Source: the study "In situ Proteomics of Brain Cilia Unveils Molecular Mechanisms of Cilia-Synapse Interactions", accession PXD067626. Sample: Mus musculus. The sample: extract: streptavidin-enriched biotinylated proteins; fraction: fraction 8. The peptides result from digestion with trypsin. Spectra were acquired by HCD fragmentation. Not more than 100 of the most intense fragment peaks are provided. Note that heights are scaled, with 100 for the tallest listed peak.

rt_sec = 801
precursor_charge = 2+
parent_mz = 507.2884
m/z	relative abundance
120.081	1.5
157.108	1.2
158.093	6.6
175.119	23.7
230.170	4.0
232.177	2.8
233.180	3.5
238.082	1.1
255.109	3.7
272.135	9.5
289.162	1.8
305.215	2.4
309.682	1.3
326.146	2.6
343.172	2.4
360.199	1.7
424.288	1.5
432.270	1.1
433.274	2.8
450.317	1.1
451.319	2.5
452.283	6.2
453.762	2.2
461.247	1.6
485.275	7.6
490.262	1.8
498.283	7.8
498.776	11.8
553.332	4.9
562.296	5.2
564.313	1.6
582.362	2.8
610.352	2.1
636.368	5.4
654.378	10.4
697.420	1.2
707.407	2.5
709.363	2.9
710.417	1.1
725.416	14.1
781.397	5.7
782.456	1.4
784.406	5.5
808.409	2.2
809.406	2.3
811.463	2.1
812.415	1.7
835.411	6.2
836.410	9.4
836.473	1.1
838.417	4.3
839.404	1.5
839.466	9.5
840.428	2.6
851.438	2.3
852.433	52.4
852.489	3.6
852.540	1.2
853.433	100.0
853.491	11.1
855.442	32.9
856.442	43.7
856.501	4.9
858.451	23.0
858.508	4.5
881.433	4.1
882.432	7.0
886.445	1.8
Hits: {"[TMTpro]-FTGATGR": "favoured"}
Precursor neutral mass: 1012.562 Da
Assignments: imm. F = 120.081, y1-H2O = 157.108, y1-NH3 = 158.093, y1 = 175.119, intact tag = 305.215, a1 = 424.288, b1 = 452.283, y5 = 461.247, parent-H2O++ = 498.283, parent-NH3++ = 498.776, b2 = 553.332, y6 = 562.296, a3 = 582.362, b3 = 610.352, a6 = 811.463, b6 = 839.466